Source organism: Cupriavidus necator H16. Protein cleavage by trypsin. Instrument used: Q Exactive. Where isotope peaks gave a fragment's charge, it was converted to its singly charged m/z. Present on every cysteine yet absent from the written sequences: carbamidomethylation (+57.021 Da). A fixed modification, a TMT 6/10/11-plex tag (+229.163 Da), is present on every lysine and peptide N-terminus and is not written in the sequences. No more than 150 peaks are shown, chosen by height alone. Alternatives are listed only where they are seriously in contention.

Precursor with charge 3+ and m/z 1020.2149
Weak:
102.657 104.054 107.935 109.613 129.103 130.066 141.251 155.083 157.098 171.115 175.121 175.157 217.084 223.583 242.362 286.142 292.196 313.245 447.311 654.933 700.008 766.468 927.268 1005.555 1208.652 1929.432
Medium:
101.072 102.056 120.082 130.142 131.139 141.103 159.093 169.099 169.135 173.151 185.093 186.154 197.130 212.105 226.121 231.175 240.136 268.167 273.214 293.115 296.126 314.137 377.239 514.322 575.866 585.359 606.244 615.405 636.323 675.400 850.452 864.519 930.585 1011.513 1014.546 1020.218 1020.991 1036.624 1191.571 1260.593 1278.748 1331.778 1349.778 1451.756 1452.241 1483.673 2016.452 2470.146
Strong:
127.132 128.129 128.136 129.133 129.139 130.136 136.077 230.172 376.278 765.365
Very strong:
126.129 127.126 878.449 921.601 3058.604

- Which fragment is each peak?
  {"102.056": "imm E", "104.054": "imm M", "120.082": "imm F", "126.129": "reporter", "127.126": "reporter", "127.132": "reporter", "128.129": "reporter", "128.136": "reporter", "129.133": "reporter", "129.139": "reporter", "130.136": "reporter", "130.142": "reporter", "131.139": "reporter", "136.077": "imm Y", "157.098": "int(PS-CO)", "185.093": "int(PS)", "217.084": "int(SE)", "230.172": "intact tag", "231.175": "intact tag 13C", "286.142": "int(IDG)", "293.115": "int(EY)", "296.126": "int(PSE-H2O)", "314.137": "int(PSE)", "376.278": "y1", "377.239": "b1", "606.244": "int(PSEYE)", "636.323": "b4", "675.400": "y8 2+", "765.365": "b5", "850.452": "a6", "878.449": "b6", "921.601": "y4", "1014.546": "parent-NH3 3+", "1020.218": "parent 3+", "1036.624": "y5", "1191.571": "b9", "1278.748": "y7", "1331.778": "y8-H2O", "1349.778": "y8", "1483.673": "b11"}

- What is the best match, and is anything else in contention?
  FSGDELPSEYELIAEIDGMKK (near certain, 99%)

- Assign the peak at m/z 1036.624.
  Peak at m/z 1036.624, assigned y5: the last 5 residues (DGMKK), charge 1+.

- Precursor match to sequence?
  Since the calculated m/z is 1020.2136, the error works out to +1.3 ppm.

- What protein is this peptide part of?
  Outer membrane protein assembly factor BamE (bamE, Q0K704), residues 120 to 140.

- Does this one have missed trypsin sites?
  Yes: after K20 (1 in all).